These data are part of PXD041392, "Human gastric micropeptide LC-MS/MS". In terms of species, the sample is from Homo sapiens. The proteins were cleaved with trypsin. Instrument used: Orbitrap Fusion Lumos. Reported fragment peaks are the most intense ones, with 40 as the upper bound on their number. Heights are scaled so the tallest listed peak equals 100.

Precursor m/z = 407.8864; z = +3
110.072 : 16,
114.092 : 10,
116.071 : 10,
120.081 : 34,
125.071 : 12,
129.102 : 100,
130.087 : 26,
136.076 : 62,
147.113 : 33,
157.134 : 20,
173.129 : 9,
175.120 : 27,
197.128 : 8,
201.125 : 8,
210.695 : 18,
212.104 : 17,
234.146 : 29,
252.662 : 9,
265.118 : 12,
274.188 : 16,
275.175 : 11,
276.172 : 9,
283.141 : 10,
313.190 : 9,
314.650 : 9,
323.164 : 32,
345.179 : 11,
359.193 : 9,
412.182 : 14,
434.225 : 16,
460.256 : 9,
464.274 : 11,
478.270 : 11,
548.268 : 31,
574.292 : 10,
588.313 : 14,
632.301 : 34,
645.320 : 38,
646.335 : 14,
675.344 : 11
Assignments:
120.081 immonium F
129.102 y(1)-H2O
130.087 y(1)-NH3
147.113 y(1)
234.146 y(2)
276.172 b(2)
283.141 int. PNA
314.650 y(6)-NH3^2
323.164 y(6)^2
345.179 y(3)-H2O
412.182 int. PNAE
434.225 y(4)
460.256 b(4)-H2O
478.270 b(4)
548.268 y(5)
645.320 y(6)
Matches:
#1 FKTTVPNAESK (confidence 99%)
Chemical formula: C54H88N14O18
Error: -2.2 ppm
Explained intensity: 52%
Backbone bonds with an ion: 7 of 10
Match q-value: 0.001
From protein: THO complex subunit 2 (THOC2, Q8NI27)
Residues: 1342-1352
Observed mass: 1220.637 Da